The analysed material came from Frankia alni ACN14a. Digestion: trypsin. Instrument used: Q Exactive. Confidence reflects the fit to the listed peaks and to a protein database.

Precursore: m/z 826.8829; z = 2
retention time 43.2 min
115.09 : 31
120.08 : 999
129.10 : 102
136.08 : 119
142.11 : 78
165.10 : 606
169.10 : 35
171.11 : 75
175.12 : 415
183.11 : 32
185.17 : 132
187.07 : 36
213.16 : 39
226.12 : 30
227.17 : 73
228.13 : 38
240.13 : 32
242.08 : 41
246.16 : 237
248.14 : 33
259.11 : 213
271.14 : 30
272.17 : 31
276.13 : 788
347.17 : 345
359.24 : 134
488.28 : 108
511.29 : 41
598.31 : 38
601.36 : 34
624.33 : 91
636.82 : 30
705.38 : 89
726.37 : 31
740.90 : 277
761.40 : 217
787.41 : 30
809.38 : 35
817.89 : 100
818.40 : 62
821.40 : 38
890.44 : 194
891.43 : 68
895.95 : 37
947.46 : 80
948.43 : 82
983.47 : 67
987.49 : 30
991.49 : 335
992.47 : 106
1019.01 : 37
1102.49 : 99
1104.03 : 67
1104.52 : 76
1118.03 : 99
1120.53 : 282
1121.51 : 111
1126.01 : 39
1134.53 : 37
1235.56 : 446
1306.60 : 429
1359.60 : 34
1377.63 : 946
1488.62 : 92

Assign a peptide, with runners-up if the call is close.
{"FQAADETEC(+57.02)LELAR": 0.99}

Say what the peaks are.
imm. F 120.08
y1 175.12
AD internal 187.07
y2 246.16
a2 248.14
b2-NH3 259.11
QAA internal 271.14
b2 276.13
b3 347.17
y3 359.24
y6 761.40
y7 890.44
y8 991.49
y9 1120.53
y10 1235.56
y11 1306.60
y12 1377.63